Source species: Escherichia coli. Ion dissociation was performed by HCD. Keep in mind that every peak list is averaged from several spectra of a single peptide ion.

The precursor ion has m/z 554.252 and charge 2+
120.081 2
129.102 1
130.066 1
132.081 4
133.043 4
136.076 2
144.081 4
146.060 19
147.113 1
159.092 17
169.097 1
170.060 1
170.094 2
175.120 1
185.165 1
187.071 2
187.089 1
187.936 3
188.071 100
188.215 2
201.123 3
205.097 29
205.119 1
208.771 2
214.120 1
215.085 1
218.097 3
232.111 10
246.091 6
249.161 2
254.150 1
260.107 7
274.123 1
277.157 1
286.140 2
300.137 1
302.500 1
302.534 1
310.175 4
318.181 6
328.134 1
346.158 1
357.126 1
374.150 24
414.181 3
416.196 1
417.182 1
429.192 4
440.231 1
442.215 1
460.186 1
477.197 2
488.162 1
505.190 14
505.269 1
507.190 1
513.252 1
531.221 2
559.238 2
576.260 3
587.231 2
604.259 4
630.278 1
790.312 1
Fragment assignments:
  205.097 y1 +W
  318.181 y2 +L
  260.107 b2 +C[+57.0215]V
  374.150 b3 +N
  505.190 b4 +M
  604.259 b5 +V
  187.089 y1-H2O
  357.126 b3-NH3
  488.162 b4-NH3
  587.231 b5-NH3
  133.043 a1
  232.111 a2
  346.158 a3
  477.197 a4
  576.260 a5
  286.140 int(VAD)
  416.196 int(NMVA)
  417.182 int(MVAD)
  159.092 imm. W
Proposed sequence: C[+57.0215]VNMVADLW
Estimated confidence: very strong, 99%
Runners-up: none
Formula: C48H74N12O14S2; Explained intensity: 40%; Stretches of unproven order: C1-V2, A6-D7